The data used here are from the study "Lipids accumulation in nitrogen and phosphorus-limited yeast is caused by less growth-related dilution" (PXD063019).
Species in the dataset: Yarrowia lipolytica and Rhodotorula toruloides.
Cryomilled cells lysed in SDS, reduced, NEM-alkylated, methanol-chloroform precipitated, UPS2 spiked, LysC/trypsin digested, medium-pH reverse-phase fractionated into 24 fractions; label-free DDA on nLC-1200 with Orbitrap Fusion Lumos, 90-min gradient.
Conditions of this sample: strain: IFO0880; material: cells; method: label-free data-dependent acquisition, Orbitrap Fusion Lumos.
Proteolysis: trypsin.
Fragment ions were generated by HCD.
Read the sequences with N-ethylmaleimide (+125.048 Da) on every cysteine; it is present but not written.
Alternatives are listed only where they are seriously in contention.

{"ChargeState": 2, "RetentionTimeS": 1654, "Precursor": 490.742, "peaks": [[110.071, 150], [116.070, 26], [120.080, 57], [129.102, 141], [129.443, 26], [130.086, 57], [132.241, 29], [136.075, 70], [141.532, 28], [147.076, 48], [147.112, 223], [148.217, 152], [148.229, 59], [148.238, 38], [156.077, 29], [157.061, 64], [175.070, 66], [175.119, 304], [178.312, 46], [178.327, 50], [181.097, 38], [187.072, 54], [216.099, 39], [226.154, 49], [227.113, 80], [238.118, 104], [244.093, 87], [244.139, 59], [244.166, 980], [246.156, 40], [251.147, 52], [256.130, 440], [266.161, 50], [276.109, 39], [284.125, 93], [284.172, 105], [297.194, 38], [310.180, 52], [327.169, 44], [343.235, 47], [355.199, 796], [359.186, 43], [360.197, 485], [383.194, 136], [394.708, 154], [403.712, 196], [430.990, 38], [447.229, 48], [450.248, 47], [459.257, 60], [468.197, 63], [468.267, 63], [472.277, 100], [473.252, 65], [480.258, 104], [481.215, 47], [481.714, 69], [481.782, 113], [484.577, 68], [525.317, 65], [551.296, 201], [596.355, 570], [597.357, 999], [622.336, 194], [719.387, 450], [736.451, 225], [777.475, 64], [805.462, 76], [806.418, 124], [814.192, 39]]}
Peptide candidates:
1. SSSPAASFAR | 99%
Mods: none | Matched intensity: 33% | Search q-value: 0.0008 | Neutral mass: 979.469 Da | Order not shown by the fragments: S7-F8
Assignments: 360.197 -> y7^2+, 719.387 -> y7, 256.130 -> internal SPA, 175.119 -> y1, 551.296 -> y5, 403.712 -> y8^2+, 622.336 -> y6, 394.708 -> y8-H2O^2+, 806.418 -> y8, 480.258 -> y4, 238.118 -> internal SPA-H2O, 244.093 -> b3-H2O, 175.070 -> b2, 157.061 -> b2-H2O, 120.080 -> immonium F, 447.229 -> y9^2+, 147.076 -> a2, 327.169 -> internal SPAA, 246.156 -> y2